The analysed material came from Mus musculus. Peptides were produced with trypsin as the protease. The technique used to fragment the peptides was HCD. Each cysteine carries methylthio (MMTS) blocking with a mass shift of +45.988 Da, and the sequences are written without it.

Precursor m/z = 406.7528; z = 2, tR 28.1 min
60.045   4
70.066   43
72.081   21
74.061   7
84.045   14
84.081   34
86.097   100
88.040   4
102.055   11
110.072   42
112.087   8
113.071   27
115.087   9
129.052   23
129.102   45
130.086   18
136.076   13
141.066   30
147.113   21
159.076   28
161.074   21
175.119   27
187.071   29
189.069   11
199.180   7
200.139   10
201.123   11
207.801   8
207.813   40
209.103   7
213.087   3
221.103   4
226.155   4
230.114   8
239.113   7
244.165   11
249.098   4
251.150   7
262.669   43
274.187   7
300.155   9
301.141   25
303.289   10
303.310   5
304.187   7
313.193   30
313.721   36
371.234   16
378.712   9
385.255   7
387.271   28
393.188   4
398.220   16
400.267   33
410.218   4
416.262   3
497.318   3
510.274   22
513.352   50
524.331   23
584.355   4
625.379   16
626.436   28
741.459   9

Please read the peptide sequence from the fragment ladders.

With a charge of 2+, the precursor at m/z 406.7528 amounts to 811.491 Da as a neutral molecule.

y series, read from the C-terminus, beginning at water plus a proton (19.018):
y1 147.113: +128.095 = K
y2 244.165: +97.052 = P
y3 400.267: +156.102 = R
y4 513.352: +113.085 = L/I
y5 626.436: +113.084 = L/I
y6 741.459: +115.023 = D
Last y ion to MH+: 71.04 = A

b ladder (N-terminus first), start = proton (1.007):
b 187.071: +186.064 = a gap that fits W, or A + D, or E + G (order open)
b 300.155: +113.084 = L/I

So the match is ADLIRPK, and its mass works out to 811.492 Da. The ladders do not distinguish L from I.

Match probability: 0.99
Peak identities:
- 70.066: Imm-P
- 84.081: Imm-K-17
- 86.097: Imm-L/I
- 88.040: Imm-D
- 112.087: Imm-R-17
- 129.102: y1-18
- 130.086: y1-17
- 147.113: y1
- 159.076: a2
- 187.071: b2
- 226.155: y2-18
- 244.165: y2
- 300.155: b3
- 313.721: y5^2+
- 371.234: y6^2+
- 400.267: y3
- 513.352: y4
- 626.436: y5
- 741.459: y6